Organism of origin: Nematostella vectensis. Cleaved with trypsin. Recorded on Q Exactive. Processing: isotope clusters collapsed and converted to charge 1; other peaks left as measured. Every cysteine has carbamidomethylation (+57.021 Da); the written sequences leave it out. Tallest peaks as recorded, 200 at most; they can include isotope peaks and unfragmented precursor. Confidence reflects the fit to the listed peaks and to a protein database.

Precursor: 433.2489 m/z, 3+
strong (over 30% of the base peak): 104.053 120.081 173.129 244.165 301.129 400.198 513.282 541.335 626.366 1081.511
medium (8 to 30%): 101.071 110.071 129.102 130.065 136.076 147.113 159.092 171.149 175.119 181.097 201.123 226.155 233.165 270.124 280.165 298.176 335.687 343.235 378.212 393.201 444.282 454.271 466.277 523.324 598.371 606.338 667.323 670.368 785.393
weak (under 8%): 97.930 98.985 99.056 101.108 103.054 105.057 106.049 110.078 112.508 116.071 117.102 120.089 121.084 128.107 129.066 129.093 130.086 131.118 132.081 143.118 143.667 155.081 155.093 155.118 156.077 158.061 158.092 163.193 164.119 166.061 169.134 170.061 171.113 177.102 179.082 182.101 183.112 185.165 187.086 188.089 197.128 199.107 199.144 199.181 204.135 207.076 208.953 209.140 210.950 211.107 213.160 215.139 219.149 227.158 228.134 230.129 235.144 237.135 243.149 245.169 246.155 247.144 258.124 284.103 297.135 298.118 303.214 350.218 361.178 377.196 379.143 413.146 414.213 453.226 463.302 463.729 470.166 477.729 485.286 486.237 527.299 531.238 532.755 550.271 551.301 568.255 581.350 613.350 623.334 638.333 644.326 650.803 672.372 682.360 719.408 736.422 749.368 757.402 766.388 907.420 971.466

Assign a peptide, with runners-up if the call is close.
YHVLIMPTVPK
Match confidence: secure

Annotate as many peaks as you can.
* 101.108 = immonium K
* 104.053 = immonium M
* 105.057 = immonium M isotope
* 110.071 = immonium H
* 129.102 = y1-H2O
* 130.086 = y1-NH3
* 136.076 = immonium Y
* 147.113 = y1
* 169.134 = int. VP-CO
* 171.113 = int. PT-CO
* 173.129 = int. TV-CO
* 181.097 = int. PT-H2O
* 182.101 = int. PT-H2O isotope
* 183.112 = int. TV-H2O
* 185.165 = int. VL-CO
* 197.128 = int. VP
* 199.107 = int. PT
* 201.123 = int. TV
* 209.140 = int. HV-CO
* 213.160 = int. VL
* 226.155 = y2-H2O
* 227.158 = y2-H2O isotope
* 237.135 = int. HV
* 244.165 = y2
* 245.169 = y2 isotope
* 280.165 = int. PTV-H2O
* 298.176 = int. PTV
* 301.129 = b2
* 343.235 = y3
* 350.218 = int. HVL
* 400.198 = b3
* 444.282 = y4
* 463.302 = int. HVLI
* 485.286 = a4
* 513.282 = b4
* 523.324 = y5-H2O
* 541.335 = y5
* 598.371 = a5
* 626.366 = b5
* 672.372 = y6
* 757.402 = b6

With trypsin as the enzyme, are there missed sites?
Zero missed sites.